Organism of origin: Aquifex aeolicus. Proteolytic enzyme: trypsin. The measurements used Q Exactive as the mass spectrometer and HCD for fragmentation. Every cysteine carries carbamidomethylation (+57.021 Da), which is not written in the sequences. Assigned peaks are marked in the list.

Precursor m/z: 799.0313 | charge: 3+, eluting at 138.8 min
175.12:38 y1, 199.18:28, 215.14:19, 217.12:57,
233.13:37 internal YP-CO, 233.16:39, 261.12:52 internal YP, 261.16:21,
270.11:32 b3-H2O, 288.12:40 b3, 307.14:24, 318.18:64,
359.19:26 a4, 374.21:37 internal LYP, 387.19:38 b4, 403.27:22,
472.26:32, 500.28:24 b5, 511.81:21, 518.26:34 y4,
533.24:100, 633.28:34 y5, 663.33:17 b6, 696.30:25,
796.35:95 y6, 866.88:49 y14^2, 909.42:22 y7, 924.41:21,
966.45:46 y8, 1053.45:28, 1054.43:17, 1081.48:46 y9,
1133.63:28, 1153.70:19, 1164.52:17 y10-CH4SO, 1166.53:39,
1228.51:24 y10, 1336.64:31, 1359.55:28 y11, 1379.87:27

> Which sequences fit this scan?
1. ATDVLYPYLMM(ox)DGIYDEVDR: 0.95
Further peaks fit a co-eluting peptide: IFGLLEDLYPECK [z=2] - 261.16 -> b2; 307.14 -> y2; 318.18 -> b3; 533.24 -> y4; 696.30 -> y5; 924.41 -> y7; 1166.53 -> y9; 1336.64 -> y11